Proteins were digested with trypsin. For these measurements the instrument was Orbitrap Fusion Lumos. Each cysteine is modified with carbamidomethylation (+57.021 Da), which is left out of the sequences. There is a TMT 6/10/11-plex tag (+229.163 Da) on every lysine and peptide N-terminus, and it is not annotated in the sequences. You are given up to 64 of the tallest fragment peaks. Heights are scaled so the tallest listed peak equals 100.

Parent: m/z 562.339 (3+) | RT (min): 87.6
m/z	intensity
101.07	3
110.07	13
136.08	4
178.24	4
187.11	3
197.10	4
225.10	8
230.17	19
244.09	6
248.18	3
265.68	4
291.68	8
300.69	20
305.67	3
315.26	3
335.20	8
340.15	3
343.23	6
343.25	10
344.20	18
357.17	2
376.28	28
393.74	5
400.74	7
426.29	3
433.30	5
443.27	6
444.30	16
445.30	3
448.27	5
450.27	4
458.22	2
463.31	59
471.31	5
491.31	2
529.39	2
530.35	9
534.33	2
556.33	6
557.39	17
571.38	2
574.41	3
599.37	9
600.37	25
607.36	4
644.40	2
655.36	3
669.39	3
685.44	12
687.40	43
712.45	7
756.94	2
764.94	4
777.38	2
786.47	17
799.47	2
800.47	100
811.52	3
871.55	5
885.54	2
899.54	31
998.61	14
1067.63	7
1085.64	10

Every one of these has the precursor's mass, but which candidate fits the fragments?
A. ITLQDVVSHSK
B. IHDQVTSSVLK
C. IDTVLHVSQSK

Best fit: A

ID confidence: 0.99
Peaks accounted for: 376.28 y1; 463.31 y2; 600.37 y3; 300.69 y3 2+; 687.40 y4; 344.20 y4 2+; 786.47 y5; 393.74 y5 2+; 885.54 y6; 443.27 y6 2+; 343.25 b1; 444.30 b2; 557.39 b3; 685.44 b4; 800.47 b5; 899.54 b6; 998.61 b7; 1085.64 b8; 655.36 b10 2+; 445.30 y2-H2O; 291.68 y3-H2O 2+; 669.39 y4-H2O; 335.20 y4-H2O 2+; 426.29 b2-H2O; 1067.63 b8-H2O; 315.26 a1; 529.39 a3; 871.55 a6; 556.33 prec-H2O 3+; 187.11 VS internal; 197.10 SH-CO internal; 225.10 SH internal; 244.09 QD internal; 357.17 LQD internal; 458.22 TLQD internal; 101.07 Imm-Q; 110.07 Imm-H; 230.17 whole tag